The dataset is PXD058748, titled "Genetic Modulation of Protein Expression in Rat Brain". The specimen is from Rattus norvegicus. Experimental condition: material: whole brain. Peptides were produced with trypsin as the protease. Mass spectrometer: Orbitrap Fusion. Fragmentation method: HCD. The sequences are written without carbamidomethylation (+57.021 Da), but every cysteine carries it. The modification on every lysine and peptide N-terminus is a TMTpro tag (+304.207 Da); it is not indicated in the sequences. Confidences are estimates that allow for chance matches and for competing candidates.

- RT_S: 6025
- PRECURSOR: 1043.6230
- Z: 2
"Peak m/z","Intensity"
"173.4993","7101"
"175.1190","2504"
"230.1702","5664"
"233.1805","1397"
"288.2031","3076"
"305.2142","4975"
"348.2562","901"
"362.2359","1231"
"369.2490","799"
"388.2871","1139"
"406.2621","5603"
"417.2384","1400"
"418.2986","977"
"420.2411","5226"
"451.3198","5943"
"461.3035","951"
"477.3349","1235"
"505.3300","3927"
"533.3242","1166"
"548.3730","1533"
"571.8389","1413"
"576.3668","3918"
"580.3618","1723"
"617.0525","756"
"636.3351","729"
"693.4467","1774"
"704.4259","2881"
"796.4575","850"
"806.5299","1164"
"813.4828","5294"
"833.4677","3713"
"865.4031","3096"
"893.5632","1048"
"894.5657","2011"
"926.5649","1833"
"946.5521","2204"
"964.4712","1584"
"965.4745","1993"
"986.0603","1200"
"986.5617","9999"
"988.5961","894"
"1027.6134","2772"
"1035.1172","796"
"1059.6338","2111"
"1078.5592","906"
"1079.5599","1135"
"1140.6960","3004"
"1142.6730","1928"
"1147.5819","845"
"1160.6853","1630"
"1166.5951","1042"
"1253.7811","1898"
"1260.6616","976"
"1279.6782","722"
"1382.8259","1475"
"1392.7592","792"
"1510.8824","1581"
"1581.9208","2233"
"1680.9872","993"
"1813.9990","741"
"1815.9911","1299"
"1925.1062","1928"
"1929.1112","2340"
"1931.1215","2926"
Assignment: TVAQELLTLPSLVELR
Conf.: 0.99
Not ruled out: none close
Elemental formula: C88[13C]7H165N21[15N]2O28
Monoisotopic mass: 2085.2370 Da
Mass error: -2.7 ppm
Cleavages seen: 11 of 15
Taxon: Rattus norvegicus
Precursor neutral mass: 2085.231 Da
Order not fixed by the main ion series: P10-E14
Matched peaks: {"406.2621": "b1", "813.4828": "y7", "305.2142": "intact tag", "505.3300": "b2", "576.3668": "b3", "833.4677": "b5", "288.2031": "y2", "1140.6960": "y10", "704.4259": "b4", "1027.6134": "y9", "175.1190": "y1", "1581.9208": "y14", "946.5521": "b6", "1059.6338": "b7", "1142.6730": "b8-H2O", "1253.7811": "y11", "926.5649": "y8", "1160.6853": "b8", "1510.8824": "y13", "548.3730": "a3", "1382.8259": "y12", "477.3349": "a2", "1680.9872": "y15", "796.4575": "y7-NH3", "1035.1172": "prec-NH3++"}